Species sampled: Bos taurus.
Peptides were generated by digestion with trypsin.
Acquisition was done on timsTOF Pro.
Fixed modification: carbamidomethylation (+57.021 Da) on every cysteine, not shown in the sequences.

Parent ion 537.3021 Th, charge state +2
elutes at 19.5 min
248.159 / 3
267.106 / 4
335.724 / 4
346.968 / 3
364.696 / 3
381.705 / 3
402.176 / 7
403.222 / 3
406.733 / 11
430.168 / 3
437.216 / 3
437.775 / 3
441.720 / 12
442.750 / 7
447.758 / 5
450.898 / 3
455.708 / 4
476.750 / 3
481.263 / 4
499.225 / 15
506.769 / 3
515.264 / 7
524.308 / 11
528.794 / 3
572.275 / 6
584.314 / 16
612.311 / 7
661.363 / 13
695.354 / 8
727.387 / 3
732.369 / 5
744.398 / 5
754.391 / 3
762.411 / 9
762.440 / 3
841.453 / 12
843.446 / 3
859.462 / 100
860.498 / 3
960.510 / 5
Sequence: LTTGKEPATR - 90%
Modifications: none
Molecular formula: C45H80N14O16
Intensity explained: 38%
Bond coverage: 3 of 9
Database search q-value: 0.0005
Protein: Phospholipase A2, membrane associated (PLA2G2A, Q56JZ2)
Organism: Bos taurus
Observed mass: 1072.590 Da
Assigned peaks: 528.794 (precursor-NH3++), 727.387 (b7), 841.453 (y8-H2O), 859.462 (y8), 960.510 (y9)